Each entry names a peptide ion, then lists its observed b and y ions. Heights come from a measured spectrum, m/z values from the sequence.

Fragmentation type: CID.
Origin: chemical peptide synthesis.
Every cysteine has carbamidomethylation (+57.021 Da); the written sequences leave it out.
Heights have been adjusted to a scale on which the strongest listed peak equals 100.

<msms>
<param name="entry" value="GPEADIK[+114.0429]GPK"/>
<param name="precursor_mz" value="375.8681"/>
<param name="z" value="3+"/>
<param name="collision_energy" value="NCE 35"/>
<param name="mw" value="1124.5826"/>
<mz_values>147.113 155.081 244.166 272.166 284.124 301.187 328.708 355.161 386.222 413.209 421.740 441.719 470.188 486.261 534.788 543.325 583.272</mz_values>
<intensity_values>3 28 24 28 14 100 41 14 10 24 72 7 34 65 48 21 17</intensity_values>
<annotation>"y1" "b2" "y2" "y4++" "b3" "y3" "y5++" "b4" "y6++" "b7++" "y7++" "b8++" "b5" "y8++" "y9++" "y4" "b6"</annotation>
</msms>

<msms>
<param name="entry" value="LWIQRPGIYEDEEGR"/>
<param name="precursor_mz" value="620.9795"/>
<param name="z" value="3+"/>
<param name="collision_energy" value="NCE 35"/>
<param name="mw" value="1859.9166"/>
<mz_values>300.171 413.255 449.183 482.790 490.226 564.322 582.762 605.253 660.813 686.356 697.414 724.842 734.295 781.384 874.424 897.358</mz_values>
<intensity_values>14 2 1 3 2 3 5 4 7 2 2 19 3 100 6 2</intensity_values>
<annotation>"b2" "b3" "y7++" "b8++" "y4" "b9++" "y10++" "y5" "y11++" "b11++" "b5" "y12++" "y6" "y13++" "y14++" "y7"</annotation>
</msms>

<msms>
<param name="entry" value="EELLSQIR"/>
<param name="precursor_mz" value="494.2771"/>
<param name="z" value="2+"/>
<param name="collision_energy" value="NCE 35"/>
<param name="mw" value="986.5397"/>
<mz_values>175.119 259.092 288.203 365.235 372.177 416.262 485.261 503.294 572.293 616.378 700.351 729.462 813.435</mz_values>
<intensity_values>8 5 17 8 5 18 56 100 1 20 2 10 1</intensity_values>
<annotation>"y1" "b2" "y2" "y6++" "b3" "y3" "b4" "y4" "b5" "y5" "b6" "y6" "b7"</annotation>
</msms>

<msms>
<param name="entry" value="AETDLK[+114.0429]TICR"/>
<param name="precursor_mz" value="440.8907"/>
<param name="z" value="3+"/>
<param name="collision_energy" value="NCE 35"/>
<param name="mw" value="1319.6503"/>
<mz_values>175.119 201.087 224.620 275.144 302.135 335.150 386.695 396.213 417.162 448.234 452.755 493.761 510.269 530.246 549.281 560.793 573.777 625.314 772.384</mz_values>
<intensity_values>3 24 2 7 2 25 12 15 8 15 12 4 8 11 41 100 4 6 2</intensity_values>
<annotation>"y1" "b2" "y3++" "y4++" "b3" "y2" "b6++" "y5++" "b4" "y3" "y6++" "b8++" "y7++" "b5" "y4" "y8++" "b9++" "y9++" "b6"</annotation>
</msms>

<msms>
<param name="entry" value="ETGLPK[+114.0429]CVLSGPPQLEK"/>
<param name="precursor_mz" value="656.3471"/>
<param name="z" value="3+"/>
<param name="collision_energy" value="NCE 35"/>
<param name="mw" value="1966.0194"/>
<mz_values>356.205 384.716 401.203 428.232 484.774 500.250 517.298 534.308 556.792 600.308 614.351 628.819 711.404 735.393 740.394 768.425 783.919 840.461 846.443 855.457 868.972 910.964 968.541</mz_values>
<intensity_values>5 1 3 3 3 1 2 2 2 2 4 4 10 1 2 8 100 1 1 14 8 2 3</intensity_values>
<annotation>"y6++" "y7++" "b4" "y8++" "y9++" "b8++" "y4" "y10++" "b9++" "b10++" "y5" "b11++" "y6" "y12++" "b6" "y7" "y13++" "y14++" "b15++" "y8" "y15++" "b16++" "y9"</annotation>
</msms>

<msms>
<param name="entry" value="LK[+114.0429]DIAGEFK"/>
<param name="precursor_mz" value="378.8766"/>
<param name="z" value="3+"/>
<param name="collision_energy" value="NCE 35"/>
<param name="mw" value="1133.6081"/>
<mz_values>147.113 236.132 240.626 276.145 292.674 294.181 328.192 332.687 356.229 390.200 421.224 423.224 471.256 480.245 511.269 551.282 584.340 655.377</mz_values>
<intensity_values>2 2 12 22 8 10 42 2 6 3 2 4 6 100 7 34 22 5</intensity_values>
<annotation>"y1" "b3++" "y4++" "y5++" "b4++" "y2" "b5++" "y6++" "b2" "y7++" "b7++" "y3" "b3" "y4" "y8++" "y5" "b4" "b5"</annotation>
</msms>

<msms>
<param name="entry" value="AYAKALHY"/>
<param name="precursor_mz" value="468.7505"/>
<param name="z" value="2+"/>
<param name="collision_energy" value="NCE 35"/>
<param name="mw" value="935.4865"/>
<mz_values>182.081 235.108 253.142 306.145 309.684 316.182 319.140 351.700 378.214 432.224 433.232 434.240 503.261 505.277 618.361 631.356 702.393 755.420 865.457</mz_values>
<intensity_values>26 29 2 7 4 4 16 28 100 11 30 15 18 5 17 21 72 25 2</intensity_values>
<annotation>"y1" "b2" "b5++" "b3" "b6++" "y5++" "y2" "y6++" "b7++" "y3" "y7++" "b4" "y4" "b5" "b6" "y5" "y6" "b7" "y7"</annotation>
</msms>

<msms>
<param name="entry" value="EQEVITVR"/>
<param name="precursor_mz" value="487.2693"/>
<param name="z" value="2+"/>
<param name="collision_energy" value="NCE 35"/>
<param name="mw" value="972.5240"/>
<mz_values>175.119 258.108 274.187 358.719 375.235 387.151 422.748 587.388 599.304 716.430</mz_values>
<intensity_values>12 3 15 2 100 2 2 11 2 13</intensity_values>
<annotation>"y1" "b2" "y2" "y6++" "y3" "b3" "y7++" "y5" "b5" "y6"</annotation>
</msms>

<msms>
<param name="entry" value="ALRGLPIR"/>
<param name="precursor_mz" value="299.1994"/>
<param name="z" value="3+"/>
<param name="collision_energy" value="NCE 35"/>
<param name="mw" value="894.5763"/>
<mz_values>171.118 175.119 185.128 193.132 249.674 256.171 288.203 304.698 341.230 356.235 361.240 385.256 398.251 412.777 511.335</mz_values>
<intensity_values>4 3 2 88 3 79 9 5 5 13 5 100 7 7 33</intensity_values>
<annotation>"b3++" "y1" "b2" "y3++" "y4++" "b5++" "y2" "b6++" "b3" "y6++" "b7++" "y3" "b4" "y7++" "b5"</annotation>
</msms>

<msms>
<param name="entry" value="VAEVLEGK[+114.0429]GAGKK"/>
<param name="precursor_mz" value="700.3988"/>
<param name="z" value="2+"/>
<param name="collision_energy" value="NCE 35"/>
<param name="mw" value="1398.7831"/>
<mz_values>275.208 300.155 332.229 380.227 399.224 403.266 444.749 460.288 470.759 501.291 512.308 550.825 563.299 615.346 627.346 641.350 650.865 759.447 888.490 940.510 997.531 1001.574 1068.568 1100.642 1125.590 1229.685 1253.685</mz_values>
<intensity_values>2 33 9 2 13 7 4 28 2 13 10 45 1 54 6 21 36 100 71 17 3 69 10 16 3 6 14</intensity_values>
<annotation>"y2" "b3" "y3" "y7++" "b4" "y4" "y8++" "y5" "b8++" "y9++" "b5" "y10++" "b11++" "y11++" "b12++" "b6" "y12++" "y7" "y8" "b8" "b9" "y9" "b10" "y10" "b11" "y11" "b12"</annotation>
</msms>

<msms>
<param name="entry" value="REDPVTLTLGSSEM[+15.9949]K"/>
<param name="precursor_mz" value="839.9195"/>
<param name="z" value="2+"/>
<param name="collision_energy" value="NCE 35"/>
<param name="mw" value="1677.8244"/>
<mz_values>286.151 294.148 384.184 401.178 597.299 639.834 654.276 693.349 698.347 767.360 811.431 868.408 912.479 981.492 1025.563 1082.584 1169.616 1278.661 1385.691</mz_values>
<intensity_values>8 8 8 100 15 8 15 4 12 19 27 19 15 8 19 15 8 73 15</intensity_values>
<annotation>"b2" "y2" "y7++" "b3" "b5" "y12++" "y6" "b13++" "b6" "y7" "b7" "y8" "b8" "y9" "b9" "b10" "b11" "y12" "b13"</annotation>
</msms>